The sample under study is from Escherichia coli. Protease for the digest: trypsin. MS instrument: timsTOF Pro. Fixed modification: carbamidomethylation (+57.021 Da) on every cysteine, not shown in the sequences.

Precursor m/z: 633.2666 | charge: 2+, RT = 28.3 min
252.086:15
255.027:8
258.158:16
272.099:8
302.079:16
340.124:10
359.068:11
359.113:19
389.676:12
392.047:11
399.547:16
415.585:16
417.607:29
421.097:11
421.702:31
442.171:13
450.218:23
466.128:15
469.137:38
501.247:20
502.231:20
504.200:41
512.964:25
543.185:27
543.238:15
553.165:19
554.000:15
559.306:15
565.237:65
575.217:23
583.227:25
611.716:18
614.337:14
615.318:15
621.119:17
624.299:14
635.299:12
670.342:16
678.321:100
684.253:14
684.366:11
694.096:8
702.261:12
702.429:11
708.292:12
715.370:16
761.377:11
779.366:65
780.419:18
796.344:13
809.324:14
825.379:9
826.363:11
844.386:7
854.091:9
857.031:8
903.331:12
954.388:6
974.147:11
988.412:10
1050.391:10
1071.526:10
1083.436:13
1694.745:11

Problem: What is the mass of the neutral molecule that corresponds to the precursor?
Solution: 1264.519 Da, where the mass equals 2 times (m/z − 1.00728).

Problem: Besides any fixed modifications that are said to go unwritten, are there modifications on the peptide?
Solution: Yes (cyclisation to pyroglutamate on the N-terminus, oxidation on M4 and oxidation on M9).

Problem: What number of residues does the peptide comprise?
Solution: A total of 10 residues.

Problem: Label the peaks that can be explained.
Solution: y4 565.237, y5 678.321, y6 779.366, b3 340.124, y6-CH4SO 715.370

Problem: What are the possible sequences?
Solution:
1. (pyro)-QNNM(ox)TLDQM(ox)R (0.99)

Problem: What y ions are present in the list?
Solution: y4, y5 and y6.

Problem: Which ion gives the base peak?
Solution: The ion y5 accounts for m/z 678.321: the last 5 residues (LDQMR), charge 1+.